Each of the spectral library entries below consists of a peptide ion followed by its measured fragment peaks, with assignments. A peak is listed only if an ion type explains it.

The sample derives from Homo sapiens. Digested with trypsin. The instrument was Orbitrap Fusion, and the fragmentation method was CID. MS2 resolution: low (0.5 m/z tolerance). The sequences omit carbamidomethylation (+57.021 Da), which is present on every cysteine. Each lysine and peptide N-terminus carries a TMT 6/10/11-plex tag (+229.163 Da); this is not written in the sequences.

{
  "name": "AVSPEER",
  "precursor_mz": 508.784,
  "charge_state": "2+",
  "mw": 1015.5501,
  "ions": [[175.20, 13, "y1"], [287.16, 8, "y2-NH3"], [301.46, 12, "b1"], [304.19, 100, "y2"], [400.28, 10, "b2"], [487.50, 67, "b3"], [499.97, 73, "precursor-H2O++"], [713.26, 100, "b5"], [716.34, 13, "y6"]]
}
Assignment confidence: highly likely, 90%

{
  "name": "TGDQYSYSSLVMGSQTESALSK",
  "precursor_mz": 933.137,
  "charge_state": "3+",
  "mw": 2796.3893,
  "ions": [[376.25, 51, "y1"], [463.28, 66, "y2"], [464.21, 17, "y2 isotope"], [576.31, 47, "y3"], [647.36, 25, "y4"], [715.75, 47, "b11++"], [716.43, 23, "y5-H2O"], [734.41, 45, "y5"], [908.89, 17, "b15-H2O++ or b15-NH3++"], [967.98, 48, "b16++"], [1023.40, 28, "b17-H2O++"], [1032.65, 21, "b17++"], [1076.33, 26, "b18++"], [1102.71, 94, "b19-H2O++"], [1158.92, 18, "b20-H2O++"], [1168.34, 100, "b20++"], [1202.54, 27, "b21-H2O++"], [1211.99, 85, "b21++"], [1234.59, 18, "y21++"], [1331.46, 26, "b10"], [1332.52, 16, "b10 isotope"], [1430.57, 47, "b11"], [1431.62, 42, "b11 isotope"], [1561.84, 15, "b12 or y13-H2O"], [1562.77, 24, "y13-NH3"]]
}
Assignment confidence: almost certain, 99%

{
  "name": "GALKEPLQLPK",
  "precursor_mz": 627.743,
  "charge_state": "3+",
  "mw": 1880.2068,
  "ions": [[376.29, 30, "y1"], [473.34, 89, "y2"], [474.35, 13, "y2 isotope"], [479.35, 80, "b5++"], [584.53, 57, "b7++"], [586.41, 26, "y3"], [648.56, 100, "b8++"], [705.06, 78, "b9++"]]
}
Assignment confidence: almost certain, 99%

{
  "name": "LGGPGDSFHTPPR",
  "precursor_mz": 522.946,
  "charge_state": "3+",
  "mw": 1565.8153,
  "ions": [[304.26, 11, "y5++"], [369.16, 33, "y3"], [407.43, 7, "b7++"], [421.38, 16, "y7++"], [457.47, 11, "b3"], [470.29, 31, "y4"], [471.42, 6, "y4 isotope"], [517.09, 100, "precursor-H2O+++"], [549.36, 19, "b9++"], [589.28, 9, "y5-H2O"], [590.86, 8, "b10-H2O++"], [599.98, 31, "b10++"], [607.22, 14, "y5"], [608.38, 5, "y5 isotope"], [726.26, 23, "b6"], [813.25, 8, "b7"], [960.45, 24, "b8"]]
}
Assignment confidence: almost certain, 99%